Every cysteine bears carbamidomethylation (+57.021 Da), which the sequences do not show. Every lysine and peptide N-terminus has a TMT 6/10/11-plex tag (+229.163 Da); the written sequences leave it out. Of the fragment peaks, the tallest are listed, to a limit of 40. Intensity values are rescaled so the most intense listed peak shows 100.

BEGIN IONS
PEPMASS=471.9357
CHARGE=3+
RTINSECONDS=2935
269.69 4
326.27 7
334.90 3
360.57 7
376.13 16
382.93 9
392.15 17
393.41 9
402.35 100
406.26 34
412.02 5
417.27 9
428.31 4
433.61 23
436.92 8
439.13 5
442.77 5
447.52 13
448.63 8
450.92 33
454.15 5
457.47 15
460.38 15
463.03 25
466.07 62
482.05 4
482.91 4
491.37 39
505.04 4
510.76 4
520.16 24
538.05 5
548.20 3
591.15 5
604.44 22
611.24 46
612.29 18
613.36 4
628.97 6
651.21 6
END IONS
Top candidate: HMIPDASGK - 0.90
Modifications: only the fixed ones | Molecular formula: C56[13C]8H106N14[15N]2O17S | Error: +0.1 ppm | Backbone bonds with an ion: 5 of 8 | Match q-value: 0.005 | Protein match: FERM and PDZ domain-containing protein 4 (Frmpd4, A2AFR3) | Protein positions: 1244-1252 | Protein's organism: Mus musculus | Neutral mass: 1412.785 Da | Order not shown by the fragments: H1-I3, P4-D5
Annotation:
y1	376.13
y3	520.16
y4	591.15
y6++	402.35
b3	611.24
b6++	447.52
b7++	491.37
precursor-H2O+++	466.07
b3 isotope	612.29

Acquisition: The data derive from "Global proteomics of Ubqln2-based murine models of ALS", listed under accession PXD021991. Species listed for the study: Homo sapiens and Mus musculus. Protease: trypsin. Tandem mass spectra were obtained by CID. Expect fragment mass errors of up to 0.5 m/z.